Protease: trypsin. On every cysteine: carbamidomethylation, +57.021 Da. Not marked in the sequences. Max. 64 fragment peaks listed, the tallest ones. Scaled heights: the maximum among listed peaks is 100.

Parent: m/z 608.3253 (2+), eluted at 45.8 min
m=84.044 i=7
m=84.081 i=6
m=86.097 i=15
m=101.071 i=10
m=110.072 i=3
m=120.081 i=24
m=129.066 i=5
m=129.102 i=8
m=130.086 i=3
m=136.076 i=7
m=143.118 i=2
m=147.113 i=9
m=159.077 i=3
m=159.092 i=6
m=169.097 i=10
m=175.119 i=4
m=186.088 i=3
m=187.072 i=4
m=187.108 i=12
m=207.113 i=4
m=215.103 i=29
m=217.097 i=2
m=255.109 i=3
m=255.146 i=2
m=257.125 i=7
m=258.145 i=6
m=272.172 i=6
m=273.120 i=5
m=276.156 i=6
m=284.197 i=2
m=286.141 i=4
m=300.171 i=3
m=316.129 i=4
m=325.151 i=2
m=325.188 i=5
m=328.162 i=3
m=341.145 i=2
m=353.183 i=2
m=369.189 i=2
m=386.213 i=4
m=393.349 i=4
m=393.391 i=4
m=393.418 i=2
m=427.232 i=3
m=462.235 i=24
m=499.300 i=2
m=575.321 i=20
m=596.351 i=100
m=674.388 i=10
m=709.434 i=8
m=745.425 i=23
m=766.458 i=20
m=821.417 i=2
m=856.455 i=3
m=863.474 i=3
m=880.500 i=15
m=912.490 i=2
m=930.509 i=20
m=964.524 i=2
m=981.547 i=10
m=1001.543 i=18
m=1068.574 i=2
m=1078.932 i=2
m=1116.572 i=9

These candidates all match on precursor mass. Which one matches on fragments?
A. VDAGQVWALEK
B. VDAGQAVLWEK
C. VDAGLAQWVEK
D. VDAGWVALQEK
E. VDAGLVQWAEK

The answer is VDAGQAVLWEK, option B. Tally of matched b and y ions: 8 for A, 11 for B, 7 for C, 7 for D and 7 for E.

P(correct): 99%
Fragment matches: 84.044 -> immonium E-H2O, 84.081 -> immonium K-NH3, 86.097 -> immonium L/I, 101.071 -> immonium Q, 129.066 -> internal AG, 129.102 -> y1-H2O+, 130.086 -> y1-NH3+, 147.113 -> y1+, 159.077 -> internal DA-CO, 159.092 -> immonium W, 186.088 -> internal GQ, 187.072 -> internal DA, 187.108 -> a2+, 215.103 -> b2+, 257.125 -> internal AGQ, 258.145 -> a3+, 276.156 -> y2+, 284.197 -> internal AVL, 286.141 -> b3+, 300.171 -> internal LW, 316.129 -> internal WE, 325.151 -> b4-H2O+, 328.162 -> internal AGQA, 462.235 -> y3+, 575.321 -> y4+, 674.388 -> y5+, 745.425 -> y6+, 856.455 -> y7-NH3+, 912.490 -> y8-H2O+, 930.509 -> y8+, 1001.543 -> y9+, 1116.572 -> y10+